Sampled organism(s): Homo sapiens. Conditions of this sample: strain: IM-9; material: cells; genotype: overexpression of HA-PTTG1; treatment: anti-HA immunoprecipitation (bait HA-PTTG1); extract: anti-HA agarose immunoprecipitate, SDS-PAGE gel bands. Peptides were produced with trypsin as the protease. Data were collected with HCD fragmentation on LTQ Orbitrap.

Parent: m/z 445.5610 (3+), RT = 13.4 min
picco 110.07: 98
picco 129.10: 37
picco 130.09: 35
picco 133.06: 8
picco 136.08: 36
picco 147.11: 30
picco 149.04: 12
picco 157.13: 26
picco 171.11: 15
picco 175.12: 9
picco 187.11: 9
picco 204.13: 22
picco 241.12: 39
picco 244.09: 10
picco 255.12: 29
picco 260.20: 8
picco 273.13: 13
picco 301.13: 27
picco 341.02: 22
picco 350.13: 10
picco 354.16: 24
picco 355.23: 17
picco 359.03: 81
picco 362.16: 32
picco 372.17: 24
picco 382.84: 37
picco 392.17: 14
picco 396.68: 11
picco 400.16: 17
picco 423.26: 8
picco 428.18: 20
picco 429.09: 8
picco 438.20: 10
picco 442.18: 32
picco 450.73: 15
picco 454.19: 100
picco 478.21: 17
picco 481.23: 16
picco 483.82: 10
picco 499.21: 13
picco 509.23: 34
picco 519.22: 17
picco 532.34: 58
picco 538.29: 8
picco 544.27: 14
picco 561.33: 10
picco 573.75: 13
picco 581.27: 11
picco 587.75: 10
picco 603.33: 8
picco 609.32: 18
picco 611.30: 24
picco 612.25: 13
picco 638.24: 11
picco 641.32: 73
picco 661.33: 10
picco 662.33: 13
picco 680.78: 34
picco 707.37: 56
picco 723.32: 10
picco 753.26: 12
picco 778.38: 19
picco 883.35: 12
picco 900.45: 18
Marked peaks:
- y1 +K, 147.11
- y2 +G, 204.13
- y6, 544.27
- y7 +P, 641.32
- y8 +H, 778.38
- y13++, 611.30
- b2 +LG, 171.11
- y1-H2O, 129.10
- y1-NH3, 130.09
- y2-NH3, 187.11
- GAD internal, 244.09
- PPAGD internal, 438.20
- Imm-H, 110.07
Proposed peptide: LGADVTHPPAGDGK
Match confidence: 99%
PTMs: none | Elemental formula: C57H91N17O20 | Theoretical neutral mass: 1333.6626 Da | Precursor error: -1.1 ppm | Cleavages seen: 7 of 13 | Specificity: one end was not made by the enzyme